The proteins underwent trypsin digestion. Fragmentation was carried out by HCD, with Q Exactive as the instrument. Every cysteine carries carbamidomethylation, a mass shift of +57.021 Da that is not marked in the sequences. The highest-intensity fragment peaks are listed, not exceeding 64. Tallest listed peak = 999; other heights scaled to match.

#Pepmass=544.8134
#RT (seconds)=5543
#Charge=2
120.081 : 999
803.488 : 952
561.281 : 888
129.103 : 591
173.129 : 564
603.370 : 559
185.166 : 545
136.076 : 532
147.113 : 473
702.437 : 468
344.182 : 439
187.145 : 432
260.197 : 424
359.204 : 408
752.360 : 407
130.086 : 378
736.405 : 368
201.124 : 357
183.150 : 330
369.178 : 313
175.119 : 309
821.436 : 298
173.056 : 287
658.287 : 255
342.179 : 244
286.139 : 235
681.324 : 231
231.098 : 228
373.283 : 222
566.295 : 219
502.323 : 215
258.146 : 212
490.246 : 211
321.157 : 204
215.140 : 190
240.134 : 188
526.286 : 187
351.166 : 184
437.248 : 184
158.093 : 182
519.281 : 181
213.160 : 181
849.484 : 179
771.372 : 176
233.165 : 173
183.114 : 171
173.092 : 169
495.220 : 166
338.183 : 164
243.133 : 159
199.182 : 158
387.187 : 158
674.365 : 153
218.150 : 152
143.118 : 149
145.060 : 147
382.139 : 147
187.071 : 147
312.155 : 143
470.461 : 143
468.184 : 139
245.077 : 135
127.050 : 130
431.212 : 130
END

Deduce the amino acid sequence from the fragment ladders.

Since the precursor at m/z 544.8134 has charge 2+, its neutral mass is 1087.612 Da.

y series, C-terminal end first, starting from the mass of water plus a proton (19.018):
y1 147.113: +128.095 = K
y2 260.197: +113.084 = L/I
y3 373.283: +113.086 = L/I
y4 502.323: +129.040 = E
y5 603.370: +101.047 = T
y6 702.437: +99.067 = V
y7 803.488: +101.051 = T
From the last y ion to the intact peptide (MH+): 285.13 = a gap (could be E + R, or V + W, in either order)

Stepping through the b ions from the N-terminus, beginning from a proton (1.007):
b2 173.056: +172.049 = a gap (could be D + G, in either order)
b3 286.139: +113.083 = L/I
b4 387.187: +101.048 = T

The steps fix <gap 172.049>LTVTELLK, where a mass stands for residues that they leave open. Read L as L or I.

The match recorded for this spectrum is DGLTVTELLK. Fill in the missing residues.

172.049 Da is DG, whose residues add up to 172.048.
Whole peptide: calculated 1087.612 Da, measured 1087.612.

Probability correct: 99%
Assignments:
| m/z | ion |
|---|---|
| 129.103 | y1-H2O |
| 130.086 | y1-NH3 |
| 145.060 | a2 |
| 147.113 | y1 |
| 173.056 | b2 |
| 258.146 | a3 |
| 260.197 | y2 |
| 286.139 | b3 |
| 344.182 | int(TEL) |
| 369.178 | b4-H2O |
| 373.283 | y3 |
| 387.187 | b4 |
| 431.212 | int(TVTE) |
| 502.323 | y4 |
| 603.370 | y5 |
| 702.437 | y6 |
| 803.488 | y7 |